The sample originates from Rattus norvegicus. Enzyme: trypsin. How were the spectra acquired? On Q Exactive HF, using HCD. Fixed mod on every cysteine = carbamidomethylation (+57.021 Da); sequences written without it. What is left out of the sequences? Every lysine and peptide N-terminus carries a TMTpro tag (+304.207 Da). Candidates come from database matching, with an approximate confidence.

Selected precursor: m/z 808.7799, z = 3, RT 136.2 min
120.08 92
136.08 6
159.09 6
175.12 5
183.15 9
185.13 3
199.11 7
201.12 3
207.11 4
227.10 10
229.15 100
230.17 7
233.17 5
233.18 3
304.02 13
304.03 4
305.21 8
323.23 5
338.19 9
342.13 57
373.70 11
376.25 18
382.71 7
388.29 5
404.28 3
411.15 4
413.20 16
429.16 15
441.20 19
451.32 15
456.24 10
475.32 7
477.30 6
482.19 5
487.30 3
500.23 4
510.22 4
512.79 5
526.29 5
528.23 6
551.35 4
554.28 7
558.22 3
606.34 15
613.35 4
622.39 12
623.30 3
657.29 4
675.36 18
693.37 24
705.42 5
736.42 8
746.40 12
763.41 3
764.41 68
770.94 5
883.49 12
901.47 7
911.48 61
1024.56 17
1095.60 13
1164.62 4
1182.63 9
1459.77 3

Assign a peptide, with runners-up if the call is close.
ATESAFIASPEDVLISFLPL (near certain, 99%)

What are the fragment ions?
229.15 [y2 +PL], 376.25 [b1 +A], 477.30 [b2 +T], 606.34 [b3 +E], 693.37 [b4 +S], 764.41 [b5 +A], 911.48 [b6 +F], 1024.56 [b7 +I], 1095.60 [b8 +A], 1182.63 [b9 +S], 675.36 [b4-H2O], 746.40 [b5-H2O], 1164.62 [b9-H2O], 736.42 [a5], 883.49 [a6], 185.13 [internal-IA], 199.11 [internal-PE-CO], 201.12 [internal-IS], 227.10 [internal-PE], 342.13 [internal-PED], 429.16 [internal-SPED], 441.20 [internal-PEDV], 554.28 [internal-PEDVL], 120.08 [imm. F], 305.21 [whole tag]